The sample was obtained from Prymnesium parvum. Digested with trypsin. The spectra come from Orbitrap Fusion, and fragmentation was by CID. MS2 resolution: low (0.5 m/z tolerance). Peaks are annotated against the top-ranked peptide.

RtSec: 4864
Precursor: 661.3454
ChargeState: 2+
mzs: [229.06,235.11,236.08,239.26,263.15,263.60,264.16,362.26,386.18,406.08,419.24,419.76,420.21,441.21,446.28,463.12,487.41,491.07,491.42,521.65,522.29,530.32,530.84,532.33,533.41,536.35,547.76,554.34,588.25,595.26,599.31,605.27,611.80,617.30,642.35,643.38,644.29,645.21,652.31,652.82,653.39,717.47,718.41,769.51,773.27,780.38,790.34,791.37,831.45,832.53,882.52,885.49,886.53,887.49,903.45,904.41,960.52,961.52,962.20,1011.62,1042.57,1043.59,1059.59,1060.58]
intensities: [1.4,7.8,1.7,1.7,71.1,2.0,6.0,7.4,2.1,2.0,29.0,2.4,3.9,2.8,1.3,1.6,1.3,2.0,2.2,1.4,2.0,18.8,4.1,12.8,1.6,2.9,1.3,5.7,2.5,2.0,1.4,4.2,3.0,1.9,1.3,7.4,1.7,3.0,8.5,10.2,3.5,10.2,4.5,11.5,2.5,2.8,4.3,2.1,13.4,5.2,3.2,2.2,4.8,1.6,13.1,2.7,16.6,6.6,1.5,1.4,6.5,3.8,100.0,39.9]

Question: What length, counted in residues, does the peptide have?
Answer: 11 residues long.

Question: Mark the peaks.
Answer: 1059.59: y9; 263.15: y2 or b2; 1060.58: y9 13C; 419.24: y3; 530.32: y9^2 or b9^2; 960.52: y8; 831.45: y7; 903.45: b8; 532.33: y4; 717.47: y6; 652.31: parent-18^2; 235.11: a2; 643.38: y5-17; 362.26: b3; 961.52: y8 13C; 832.53: y7 13C; 886.53: b8-17; 718.41: y6 13C; 790.34: b7; 605.27: b5; 611.80: y10^2; 645.21: b6-17; 904.41: b8 13C; 773.27: b7-17; 588.25: b5-17; 885.49: b8-18; 791.37: b7 13C; 533.41: y4 13C; 887.49: b8-17 13C

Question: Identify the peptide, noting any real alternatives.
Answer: VYVENGQLRPF (very strong)

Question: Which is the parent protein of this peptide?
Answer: Uncharacterized protein (AB1Y20_002529, A0AB34JAW2), residues 109 to 119 (not unique: other genes encoding it, 2).

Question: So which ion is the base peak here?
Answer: Peak m/z 1059.59 -> y9: the last 9 residues (VENGQLRPF), charge 1+.